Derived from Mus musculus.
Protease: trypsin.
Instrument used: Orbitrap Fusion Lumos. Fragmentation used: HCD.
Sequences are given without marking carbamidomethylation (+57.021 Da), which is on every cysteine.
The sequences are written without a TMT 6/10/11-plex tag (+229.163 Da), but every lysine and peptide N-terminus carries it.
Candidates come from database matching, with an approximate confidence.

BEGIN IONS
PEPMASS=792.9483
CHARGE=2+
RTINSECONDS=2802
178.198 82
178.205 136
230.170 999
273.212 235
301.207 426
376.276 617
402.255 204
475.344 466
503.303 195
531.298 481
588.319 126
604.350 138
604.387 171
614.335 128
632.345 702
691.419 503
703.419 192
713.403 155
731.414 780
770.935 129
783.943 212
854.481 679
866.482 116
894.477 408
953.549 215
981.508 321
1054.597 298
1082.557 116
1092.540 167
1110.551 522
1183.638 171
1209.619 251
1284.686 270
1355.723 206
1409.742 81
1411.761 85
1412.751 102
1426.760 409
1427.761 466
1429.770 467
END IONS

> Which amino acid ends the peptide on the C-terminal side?
K (lysine).

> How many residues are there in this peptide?
Residues: 10.

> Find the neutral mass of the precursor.
From (m/z − 1.00728) × 2 we get 1583.882 Da.

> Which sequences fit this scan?
ATETVYSEVK (99%)

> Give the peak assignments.
230.170 → tag ion
731.414 → b5
632.345 → b4
854.481 → y5
376.276 → y1
1110.551 → b8
691.419 → y4
531.298 → b3
475.344 → y2
301.207 → b1
894.477 → b6
981.508 → b7
1054.597 → y7
1284.686 → y9
1209.619 → b9
273.212 → a1
953.549 → y6
783.943 → prec-H2O(2+)
402.255 → b2
503.303 → a3
703.419 → a5
604.387 → y3
1183.638 → y8
1092.540 → b8-H2O
713.403 → b5-H2O
604.350 → a4
614.335 → b4-H2O
1082.557 → a8
866.482 → a6

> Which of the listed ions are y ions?
y1, y2, y3, y4, y5, y6, y7, y8 and y9.

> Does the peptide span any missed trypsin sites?
No missed sites.

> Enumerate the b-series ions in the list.
b1, b2, b3, b4, b5, b6, b7, b8 and b9.